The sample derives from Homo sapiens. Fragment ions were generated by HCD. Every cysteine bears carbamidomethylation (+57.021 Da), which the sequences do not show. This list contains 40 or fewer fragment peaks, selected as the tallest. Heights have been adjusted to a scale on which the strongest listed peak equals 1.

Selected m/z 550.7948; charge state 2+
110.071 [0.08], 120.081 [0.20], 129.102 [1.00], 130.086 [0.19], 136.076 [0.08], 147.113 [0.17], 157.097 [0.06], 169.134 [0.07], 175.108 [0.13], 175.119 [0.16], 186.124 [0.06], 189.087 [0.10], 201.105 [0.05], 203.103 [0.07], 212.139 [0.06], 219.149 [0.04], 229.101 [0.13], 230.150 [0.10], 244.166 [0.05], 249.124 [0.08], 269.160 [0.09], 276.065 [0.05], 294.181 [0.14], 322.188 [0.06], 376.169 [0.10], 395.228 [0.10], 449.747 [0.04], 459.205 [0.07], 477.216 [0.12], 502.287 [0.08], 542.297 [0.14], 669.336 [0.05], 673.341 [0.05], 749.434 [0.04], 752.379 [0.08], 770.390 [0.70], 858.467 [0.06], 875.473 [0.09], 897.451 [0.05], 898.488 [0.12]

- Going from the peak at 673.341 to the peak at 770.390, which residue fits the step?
  Subtraction gives 97.049, which matches the residue mass of proline (P) (97.053).

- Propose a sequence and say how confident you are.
  TTKPMFTFK, probability 0.99

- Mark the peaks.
  immonium F 120.081
y1-H2O 129.102
y1-NH3 130.086
y1 147.113
a2 175.108
PM-CO internal 201.105
b2 203.103
TK-H2O internal 212.139
PM internal 229.101
TK internal 230.150
FT internal 249.124
y2 294.181
PMF internal 376.169
y3 395.228
y7++ 449.747
PMFT internal 477.216
y4 542.297
y5 673.341
y6-H2O 752.379
y6 770.390
y7 898.488

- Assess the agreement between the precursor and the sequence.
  +1.3 ppm, based on a calculated m/z of 550.7941.